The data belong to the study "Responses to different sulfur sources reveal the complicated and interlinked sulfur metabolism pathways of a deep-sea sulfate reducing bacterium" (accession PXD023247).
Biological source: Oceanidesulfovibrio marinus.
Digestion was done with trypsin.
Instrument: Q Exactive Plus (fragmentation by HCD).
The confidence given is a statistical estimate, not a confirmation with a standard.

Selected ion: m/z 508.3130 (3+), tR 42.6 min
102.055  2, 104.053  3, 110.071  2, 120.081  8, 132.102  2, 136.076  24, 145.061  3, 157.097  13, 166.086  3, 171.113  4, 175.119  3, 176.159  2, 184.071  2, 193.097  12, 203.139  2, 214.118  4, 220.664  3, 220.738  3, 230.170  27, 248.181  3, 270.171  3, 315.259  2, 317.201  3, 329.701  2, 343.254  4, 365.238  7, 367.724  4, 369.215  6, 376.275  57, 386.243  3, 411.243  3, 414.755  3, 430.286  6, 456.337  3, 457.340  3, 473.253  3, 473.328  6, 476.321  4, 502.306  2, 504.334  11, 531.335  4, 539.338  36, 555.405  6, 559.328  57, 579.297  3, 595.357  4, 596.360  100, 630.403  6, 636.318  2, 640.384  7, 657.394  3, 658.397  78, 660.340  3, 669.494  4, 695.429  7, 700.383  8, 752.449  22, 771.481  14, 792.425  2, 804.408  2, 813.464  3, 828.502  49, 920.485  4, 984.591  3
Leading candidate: (tmt)-SLEVIGVGYK(tmt) (near certain)
Modified residues: a TMT 6/10/11-plex tag on the N-terminus and a TMT 6/10/11-plex tag on K10 | Chemical formula: C65[13C]8H121N13[15N]2O19 | Theoretical neutral mass: 1521.9172 Da | Mass error: -0.0 ppm | Bond coverage: 9 of 9 | Protein: Large ribosomal subunit protein uL6 (rplF, A0A6P1ZCN2) | Position in protein: 86-95 | Protein's organism: Oceanidesulfovibrio marinus | Order not shown by the fragments: none
Labelled peaks: 376.275 (y1 +K(tmt)); 539.338 (y2 +Y); 270.171 (y2²⁺); 596.360 (y3 +G); 695.429 (y4 +V); 752.449 (y5 +G); 317.201 (b1 +(tmt)-S); 430.286 (b2 +L); 559.328 (b3 +E); 658.397 (b4 +V); 771.481 (b5 +I); 828.502 (b6 +G); 984.591 (b8 +VG); 595.357 (y9-NH3²⁺); 640.384 (b4-H2O); 531.335 (a3); 630.403 (a4); 502.306 (prec-H2O³⁺); 157.097 (internal-GV); 171.113 (internal-IG); 214.118 (internal-GVG); 102.055 (E immonium); 136.076 (Y immonium); 230.170 (whole tag)